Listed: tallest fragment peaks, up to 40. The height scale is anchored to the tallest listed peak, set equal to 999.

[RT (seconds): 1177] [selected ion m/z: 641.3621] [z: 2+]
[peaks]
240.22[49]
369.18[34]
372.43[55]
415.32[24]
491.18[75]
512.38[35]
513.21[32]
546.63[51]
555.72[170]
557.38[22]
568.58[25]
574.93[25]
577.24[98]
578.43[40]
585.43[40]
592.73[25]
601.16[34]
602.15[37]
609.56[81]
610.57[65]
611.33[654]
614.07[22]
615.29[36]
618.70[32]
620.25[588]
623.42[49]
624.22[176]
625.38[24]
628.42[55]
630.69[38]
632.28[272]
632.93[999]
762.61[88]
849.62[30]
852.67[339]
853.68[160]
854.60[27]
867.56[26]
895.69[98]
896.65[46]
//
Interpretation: none found

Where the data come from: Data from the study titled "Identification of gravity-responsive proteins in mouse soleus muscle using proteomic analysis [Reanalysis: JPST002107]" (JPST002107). The specimen is from Mus musculus. Sample conditions: strain: C57BL/6J; material: soleus muscle; treatment: hypergravity. Digested with trypsin. Acquisition instrument: LTQ Orbitrap Elite. Expect fragment mass errors of up to 0.5 m/z.